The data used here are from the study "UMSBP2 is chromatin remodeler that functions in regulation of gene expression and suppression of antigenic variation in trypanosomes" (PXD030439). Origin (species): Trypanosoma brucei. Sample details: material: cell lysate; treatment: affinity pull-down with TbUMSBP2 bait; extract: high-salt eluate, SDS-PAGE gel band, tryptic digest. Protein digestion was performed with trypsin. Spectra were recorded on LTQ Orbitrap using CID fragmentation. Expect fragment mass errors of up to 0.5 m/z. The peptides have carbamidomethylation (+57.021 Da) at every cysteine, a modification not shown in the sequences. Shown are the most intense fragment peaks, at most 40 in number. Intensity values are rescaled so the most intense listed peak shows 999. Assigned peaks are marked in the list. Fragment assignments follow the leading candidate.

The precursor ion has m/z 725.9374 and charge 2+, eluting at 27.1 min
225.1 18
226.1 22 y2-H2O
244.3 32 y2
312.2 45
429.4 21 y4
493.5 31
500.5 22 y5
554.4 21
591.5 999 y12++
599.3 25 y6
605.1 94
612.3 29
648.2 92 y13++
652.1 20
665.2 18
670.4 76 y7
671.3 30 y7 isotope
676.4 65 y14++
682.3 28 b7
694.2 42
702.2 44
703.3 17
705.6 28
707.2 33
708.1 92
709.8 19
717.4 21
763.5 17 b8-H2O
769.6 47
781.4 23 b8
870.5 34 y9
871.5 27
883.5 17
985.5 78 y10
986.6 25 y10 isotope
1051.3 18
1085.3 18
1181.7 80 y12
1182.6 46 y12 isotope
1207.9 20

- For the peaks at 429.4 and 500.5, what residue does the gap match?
  The difference is 71.1, which corresponds to alanine (A), residue mass 71.0.

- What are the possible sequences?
  VGLPVDTVAVAGKPK
Estimated probability: 0.99
Not ruled out: none

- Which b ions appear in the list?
  b7 and b8.

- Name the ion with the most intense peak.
  Peak at m/z 591.5, assigned y12++: the last 12 residues (PVDTVAVAGKPK), charge 2+.